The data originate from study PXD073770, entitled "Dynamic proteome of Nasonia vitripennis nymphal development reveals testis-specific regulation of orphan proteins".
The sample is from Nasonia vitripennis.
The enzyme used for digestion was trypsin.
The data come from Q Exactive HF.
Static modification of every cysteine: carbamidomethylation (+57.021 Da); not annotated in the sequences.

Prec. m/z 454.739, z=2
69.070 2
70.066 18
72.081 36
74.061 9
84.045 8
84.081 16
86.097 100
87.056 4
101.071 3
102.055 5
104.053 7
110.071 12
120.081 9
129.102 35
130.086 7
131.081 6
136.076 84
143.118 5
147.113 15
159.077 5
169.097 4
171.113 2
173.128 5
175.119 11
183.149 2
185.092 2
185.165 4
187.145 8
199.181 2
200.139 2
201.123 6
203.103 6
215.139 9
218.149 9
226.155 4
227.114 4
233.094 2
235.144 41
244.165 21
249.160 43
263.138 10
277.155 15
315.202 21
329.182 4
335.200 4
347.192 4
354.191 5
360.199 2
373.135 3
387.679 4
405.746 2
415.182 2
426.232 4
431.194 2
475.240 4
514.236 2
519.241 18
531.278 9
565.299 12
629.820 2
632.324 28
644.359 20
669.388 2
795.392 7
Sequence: IYIGDEAK
How sure: firm
PTMs: none; Monoisotopic mass: 907.4651 Da; Bond coverage: 6 of 7; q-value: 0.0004; Taxon: Nasonia vitripennis; Neutral mass: 907.463 Da
Peak labels:
84.045	immonium E-H2O
84.081	immonium K-NH3
86.097	immonium L/I
102.055	immonium E
129.102	y1-H2O
130.086	y1-NH3
136.076	immonium Y
143.118	internal IG-CO
147.113	y1
171.113	internal IG
200.139	y2-H2O
201.123	y2-NH3
218.149	y2
249.160	a2
277.155	b2
329.182	y3-H2O
347.192	y3
373.135	internal GDEA
415.182	internal IGDE
519.241	y5
632.324	y6
795.392	y7